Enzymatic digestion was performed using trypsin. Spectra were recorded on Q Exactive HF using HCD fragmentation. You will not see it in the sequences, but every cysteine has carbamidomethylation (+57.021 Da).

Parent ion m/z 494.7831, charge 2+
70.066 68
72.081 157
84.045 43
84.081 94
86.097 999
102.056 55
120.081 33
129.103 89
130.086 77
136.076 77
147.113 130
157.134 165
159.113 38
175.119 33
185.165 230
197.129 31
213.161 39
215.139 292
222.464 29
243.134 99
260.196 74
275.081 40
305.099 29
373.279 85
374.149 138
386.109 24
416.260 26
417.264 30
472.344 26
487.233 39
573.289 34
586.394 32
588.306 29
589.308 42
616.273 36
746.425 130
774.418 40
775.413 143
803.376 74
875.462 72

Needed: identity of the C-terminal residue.
Lysine (K)

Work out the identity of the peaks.
* 147.113 = y1
* 260.196 = y2
* 373.279 = y3
* 472.344 = y4
* 586.394 = y5
* 746.425 = y6
* 875.462 = y7
* 243.134 = b2
* 616.273 = b5
* 129.103 = y1-H2O
* 130.086 = y1-NH3
* 215.139 = a2
* 185.165 = internal VL-CO
* 213.161 = internal VL
* 275.081 = internal CN
* 374.149 = internal CNV
* 487.233 = internal CNVL
* 72.081 = Imm-V
* 84.045 = Imm-E-H2O
* 84.081 = Imm-K-NH3
* 86.097 = Imm-L/I

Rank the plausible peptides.
LECNVLLK
Posterior probability: 0.99
Other contenders: -

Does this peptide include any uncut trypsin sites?
None.

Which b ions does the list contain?
b2 and b5.

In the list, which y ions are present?
y1, y2, y3, y4, y5, y6 and y7.

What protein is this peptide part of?
Threonine dehydratase (SMACR_07383, A0A8S8ZL54), residues 146 to 153.